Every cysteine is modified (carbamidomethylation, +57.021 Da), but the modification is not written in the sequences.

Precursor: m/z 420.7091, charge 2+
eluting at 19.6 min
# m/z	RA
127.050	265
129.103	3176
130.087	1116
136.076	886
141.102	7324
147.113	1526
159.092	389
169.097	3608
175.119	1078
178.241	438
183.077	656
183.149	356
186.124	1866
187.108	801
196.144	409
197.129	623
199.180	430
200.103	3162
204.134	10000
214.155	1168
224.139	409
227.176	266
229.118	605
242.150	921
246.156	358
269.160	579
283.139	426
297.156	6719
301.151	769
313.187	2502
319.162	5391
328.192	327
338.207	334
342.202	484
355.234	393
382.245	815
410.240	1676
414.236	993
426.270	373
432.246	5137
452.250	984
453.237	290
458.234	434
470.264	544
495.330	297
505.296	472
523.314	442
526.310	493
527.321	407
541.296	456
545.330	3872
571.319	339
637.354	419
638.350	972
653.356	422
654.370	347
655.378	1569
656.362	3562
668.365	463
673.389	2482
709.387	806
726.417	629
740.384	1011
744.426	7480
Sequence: GDYSASLK (55%)
Observed mass: 839.404 Da
Matched peaks:
mz,ion
129.103,y1-H2O
130.087,y1-NH3
136.076,immonium Y
147.113,y1
505.296,y5
668.365,y6

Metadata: The analysed material came from Moorella thermoacetica ATCC 39073. The protein sample was treated with trypsin for digestion. The mass spectrometer used was Orbitrap Fusion Lumos, with HCD as the fragmentation method.